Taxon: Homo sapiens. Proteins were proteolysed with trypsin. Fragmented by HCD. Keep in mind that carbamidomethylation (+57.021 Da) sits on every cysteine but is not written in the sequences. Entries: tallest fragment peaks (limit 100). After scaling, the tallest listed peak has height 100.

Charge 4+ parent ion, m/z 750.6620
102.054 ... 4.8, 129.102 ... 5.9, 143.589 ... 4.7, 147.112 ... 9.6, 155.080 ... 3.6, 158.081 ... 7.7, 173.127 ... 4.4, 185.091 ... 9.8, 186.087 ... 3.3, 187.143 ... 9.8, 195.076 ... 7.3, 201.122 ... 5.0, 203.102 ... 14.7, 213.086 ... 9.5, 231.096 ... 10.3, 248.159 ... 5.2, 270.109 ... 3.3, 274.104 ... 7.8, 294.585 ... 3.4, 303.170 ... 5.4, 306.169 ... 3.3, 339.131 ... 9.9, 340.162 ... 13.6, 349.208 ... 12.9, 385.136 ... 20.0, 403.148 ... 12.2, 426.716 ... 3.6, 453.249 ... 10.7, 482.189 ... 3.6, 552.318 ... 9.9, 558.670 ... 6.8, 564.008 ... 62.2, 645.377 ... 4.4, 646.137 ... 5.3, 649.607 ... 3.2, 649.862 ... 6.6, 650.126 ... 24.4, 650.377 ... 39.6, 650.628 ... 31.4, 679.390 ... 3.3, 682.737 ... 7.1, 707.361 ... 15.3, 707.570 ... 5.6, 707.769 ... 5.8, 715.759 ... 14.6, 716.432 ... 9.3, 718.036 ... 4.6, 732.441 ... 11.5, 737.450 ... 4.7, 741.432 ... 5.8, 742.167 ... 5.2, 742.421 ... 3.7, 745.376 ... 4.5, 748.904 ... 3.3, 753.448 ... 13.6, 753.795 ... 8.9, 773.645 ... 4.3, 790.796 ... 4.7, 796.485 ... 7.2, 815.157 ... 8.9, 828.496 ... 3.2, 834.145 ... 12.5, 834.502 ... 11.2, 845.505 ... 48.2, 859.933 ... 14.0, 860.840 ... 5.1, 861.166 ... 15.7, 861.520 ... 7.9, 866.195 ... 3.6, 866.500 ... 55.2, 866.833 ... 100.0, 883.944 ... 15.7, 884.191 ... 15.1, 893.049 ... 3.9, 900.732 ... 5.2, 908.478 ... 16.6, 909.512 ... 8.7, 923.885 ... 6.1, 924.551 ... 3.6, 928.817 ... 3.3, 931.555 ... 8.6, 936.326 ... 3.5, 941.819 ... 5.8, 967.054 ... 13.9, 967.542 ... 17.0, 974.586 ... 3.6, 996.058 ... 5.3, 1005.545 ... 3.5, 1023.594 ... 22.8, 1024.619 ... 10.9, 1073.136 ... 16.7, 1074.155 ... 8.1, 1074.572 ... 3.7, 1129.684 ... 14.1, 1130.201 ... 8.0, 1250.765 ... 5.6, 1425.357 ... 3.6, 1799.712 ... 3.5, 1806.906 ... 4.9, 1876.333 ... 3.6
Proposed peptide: ETGDPGGQLVLAGDPRQLGPVLRSPLTQK (90%)
Chemical formula: C130H219N39O42; Monoisotopic mass: 2998.6200 Da; From protein: Helicase MOV-10 (MOV10, Q9HCE1); Residues: 667-695; Neutral mass: 2998.619 Da; Order taken from the database: E1-T2, G3-D4, G7-Q8, A12-D14, P15-Q28
Matched peaks:
y1+: 147.112
y15++: 845.505
y15+++: 564.008
y18++: 967.054
y19++: 1023.594
y19+++: 682.737
y20++: 1073.136
y20+++: 715.759
y21++: 1129.684
y21+++: 753.448
y23+++: 815.157
y24+++: 834.145
y25+++: 866.500
b2+: 231.096
b4+: 403.148
y1-H2O+: 129.102
y8-H2O+: 924.551
y9-NH3+: 1024.619
b2-H2O+: 213.086
b3-H2O+: 270.109
b4-H2O+: 385.136
b5-H2O+: 482.189
a1+: 102.054
a2+: 203.102
internal TGD: 274.104
internal PGGQ: 340.162
y25+++ M+1: 866.833